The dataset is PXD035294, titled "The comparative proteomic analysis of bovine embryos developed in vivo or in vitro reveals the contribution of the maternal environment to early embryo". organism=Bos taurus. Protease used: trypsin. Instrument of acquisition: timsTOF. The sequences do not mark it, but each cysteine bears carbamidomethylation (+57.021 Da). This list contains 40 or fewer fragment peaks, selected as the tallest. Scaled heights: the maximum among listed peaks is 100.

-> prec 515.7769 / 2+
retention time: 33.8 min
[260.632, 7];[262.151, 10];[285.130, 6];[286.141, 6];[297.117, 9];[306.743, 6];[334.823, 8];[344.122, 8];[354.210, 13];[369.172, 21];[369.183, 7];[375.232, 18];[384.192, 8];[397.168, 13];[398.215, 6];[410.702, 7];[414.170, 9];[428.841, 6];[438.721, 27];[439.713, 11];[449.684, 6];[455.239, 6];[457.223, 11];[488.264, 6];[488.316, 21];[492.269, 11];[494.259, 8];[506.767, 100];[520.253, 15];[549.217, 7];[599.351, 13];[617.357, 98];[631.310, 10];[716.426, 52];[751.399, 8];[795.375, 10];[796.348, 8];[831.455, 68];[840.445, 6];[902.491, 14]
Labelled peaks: {"262.151": "y2", "375.232": "y3", "488.316": "y4", "617.357": "y5", "716.426": "y6", "831.455": "y7", "902.491": "y8", "599.351": "y5-H2O", "297.117": "b3-H2O", "397.168": "b4-NH3", "751.399": "b7-H2O", "506.767": "prec-H2O(2+)", "286.141": "internal-ADV", "457.223": "internal-DVEL"}
Top candidate: QADVELLSR [0.99]
Formula: C43H75N13O16 | Backbone bonds with an ion: 7 of 8 | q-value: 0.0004 | Observed mass: 1029.539 Da | Stretches of unproven order: S8-R9